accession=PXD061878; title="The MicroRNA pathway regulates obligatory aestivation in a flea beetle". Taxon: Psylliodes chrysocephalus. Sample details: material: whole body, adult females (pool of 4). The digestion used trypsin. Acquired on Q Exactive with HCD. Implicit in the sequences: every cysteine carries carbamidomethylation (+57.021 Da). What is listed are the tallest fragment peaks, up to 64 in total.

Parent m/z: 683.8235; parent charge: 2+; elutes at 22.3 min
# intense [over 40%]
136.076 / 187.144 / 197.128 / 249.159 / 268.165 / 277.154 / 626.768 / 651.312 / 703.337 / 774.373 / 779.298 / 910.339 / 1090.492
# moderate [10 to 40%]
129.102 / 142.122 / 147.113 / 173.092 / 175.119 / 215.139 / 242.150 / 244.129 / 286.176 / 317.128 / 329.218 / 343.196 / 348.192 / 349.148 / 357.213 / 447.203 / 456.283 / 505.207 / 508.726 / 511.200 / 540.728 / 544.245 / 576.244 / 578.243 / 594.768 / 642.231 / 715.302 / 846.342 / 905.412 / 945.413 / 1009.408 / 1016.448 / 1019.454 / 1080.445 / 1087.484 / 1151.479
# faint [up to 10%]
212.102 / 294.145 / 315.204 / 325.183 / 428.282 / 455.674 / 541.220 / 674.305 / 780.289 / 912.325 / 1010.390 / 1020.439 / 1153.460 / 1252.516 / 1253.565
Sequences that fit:
* IYANMAPQSTDR	99%
Matched intensity: 34%
Bond coverage: 7 of 11
Source protein: K Homology domain-containing protein (PSYICH_LOCUS11688, A0A9P0GCQ7)
Species: Psylliodes chrysocephalus
Order taken from the database: P7-D11
Peak assignments:
Imm-Y 136.08
y1 175.12
a2 249.16
b2 277.15
ANM internal 317.13
b3 348.19
YAN internal 349.15
b5-NH3 576.24
y6 703.34
y7 774.37
y8 905.41
y9 1019.45
y10 1090.49
y11 1253.57